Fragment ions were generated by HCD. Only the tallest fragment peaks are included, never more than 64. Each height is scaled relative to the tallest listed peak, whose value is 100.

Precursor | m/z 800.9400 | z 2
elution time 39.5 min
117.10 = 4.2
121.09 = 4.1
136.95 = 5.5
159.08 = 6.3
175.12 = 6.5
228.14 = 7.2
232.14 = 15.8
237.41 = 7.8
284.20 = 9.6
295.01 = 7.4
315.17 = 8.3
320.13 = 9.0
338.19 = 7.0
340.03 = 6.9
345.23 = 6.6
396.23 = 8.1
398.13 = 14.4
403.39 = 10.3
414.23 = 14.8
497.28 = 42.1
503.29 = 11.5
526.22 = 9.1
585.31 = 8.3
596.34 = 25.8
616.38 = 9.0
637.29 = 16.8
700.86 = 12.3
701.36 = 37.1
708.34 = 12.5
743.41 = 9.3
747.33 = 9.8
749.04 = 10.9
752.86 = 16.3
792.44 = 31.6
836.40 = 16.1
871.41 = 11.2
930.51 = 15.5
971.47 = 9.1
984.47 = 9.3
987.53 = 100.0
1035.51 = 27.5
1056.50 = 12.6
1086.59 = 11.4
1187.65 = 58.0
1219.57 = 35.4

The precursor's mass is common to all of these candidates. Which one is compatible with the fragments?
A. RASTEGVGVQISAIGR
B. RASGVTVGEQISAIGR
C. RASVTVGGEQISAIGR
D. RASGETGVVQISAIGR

The answer is C, RASVTVGGEQISAIGR.

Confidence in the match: very likely
Assigned peaks:
internal AS	159.08
y_1	175.12
y_2	232.14
internal TVGG	315.17
y_3	345.23
b_5-18	497.28
y_5	503.29
y_12-18(2+)	585.31
b_6-18	596.34
y_6	616.38
precursor-17(2+)	792.44
y_9	930.51
y_10	987.53
y_11	1086.59
y_12	1187.65